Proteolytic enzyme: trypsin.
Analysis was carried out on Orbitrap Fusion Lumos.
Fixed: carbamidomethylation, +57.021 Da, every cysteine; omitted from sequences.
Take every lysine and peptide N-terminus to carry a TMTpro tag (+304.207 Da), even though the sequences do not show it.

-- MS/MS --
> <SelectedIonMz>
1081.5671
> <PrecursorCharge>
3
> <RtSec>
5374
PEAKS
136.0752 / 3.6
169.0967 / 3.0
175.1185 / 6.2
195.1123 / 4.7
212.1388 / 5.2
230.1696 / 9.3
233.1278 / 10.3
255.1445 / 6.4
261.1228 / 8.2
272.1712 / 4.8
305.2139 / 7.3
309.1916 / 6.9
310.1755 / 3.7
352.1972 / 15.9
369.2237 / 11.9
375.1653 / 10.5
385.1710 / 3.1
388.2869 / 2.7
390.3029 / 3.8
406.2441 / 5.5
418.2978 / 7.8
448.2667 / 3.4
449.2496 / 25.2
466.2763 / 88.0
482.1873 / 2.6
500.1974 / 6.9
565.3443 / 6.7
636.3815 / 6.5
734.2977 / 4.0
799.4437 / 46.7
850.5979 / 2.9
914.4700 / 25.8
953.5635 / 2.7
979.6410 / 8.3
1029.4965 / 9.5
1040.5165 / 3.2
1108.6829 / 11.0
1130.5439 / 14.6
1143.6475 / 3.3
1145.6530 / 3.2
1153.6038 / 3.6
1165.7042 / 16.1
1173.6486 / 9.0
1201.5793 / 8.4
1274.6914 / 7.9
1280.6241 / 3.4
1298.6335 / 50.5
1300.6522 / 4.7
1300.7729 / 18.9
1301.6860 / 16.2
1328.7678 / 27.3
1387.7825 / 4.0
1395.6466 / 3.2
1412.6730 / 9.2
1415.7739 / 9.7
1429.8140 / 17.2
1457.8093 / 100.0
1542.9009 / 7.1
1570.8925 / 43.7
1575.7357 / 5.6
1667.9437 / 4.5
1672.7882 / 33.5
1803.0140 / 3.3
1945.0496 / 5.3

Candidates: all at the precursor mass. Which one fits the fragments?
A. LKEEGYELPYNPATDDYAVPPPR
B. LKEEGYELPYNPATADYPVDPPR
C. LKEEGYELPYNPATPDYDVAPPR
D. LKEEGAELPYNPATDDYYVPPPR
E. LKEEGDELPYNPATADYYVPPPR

LKEEGYELPYNPATDDYAVPPPR, candidate A.

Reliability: firm, 99%
What each peak is: 136.0752 [imm. Y]; 169.0967 [PA internal]; 175.1185 [y1]; 195.1123 [PP internal]; 233.1278 [PY-CO internal]; 255.1445 [y2-NH3]; 261.1228 [PY internal]; 272.1712 [y2]; 305.2139 [tag ion]; 352.1972 [y3-NH3]; 369.2237 [y3]; 375.1653 [PYN internal]; 385.1710 [PATD internal]; 390.3029 [a1]; 418.2978 [b1]; 448.2667 [y4-H2O]; 449.2496 [y4-NH3]; 466.2763 [y4]; 500.1974 [PATDD internal]; 565.3443 [y5]; 636.3815 [y6]; 799.4437 [y7]; 850.5979 [b2]; 914.4700 [y8]; 979.6410 [b3]; 1029.4965 [y9]; 1108.6829 [b4]; 1130.5439 [y10]; 1165.7042 [b5]; 1201.5793 [y11]; 1280.6241 [y12-H2O]; 1298.6335 [y12]; 1300.7729 [a6]; 1328.7678 [b6]; 1395.6466 [y13-NH3]; 1412.6730 [y13]; 1429.8140 [a7]; 1457.8093 [b7]; 1542.9009 [a8]; 1570.8925 [b8]; 1575.7357 [y14]; 1667.9437 [b9]; 1672.7882 [y15]; 1945.0496 [b11]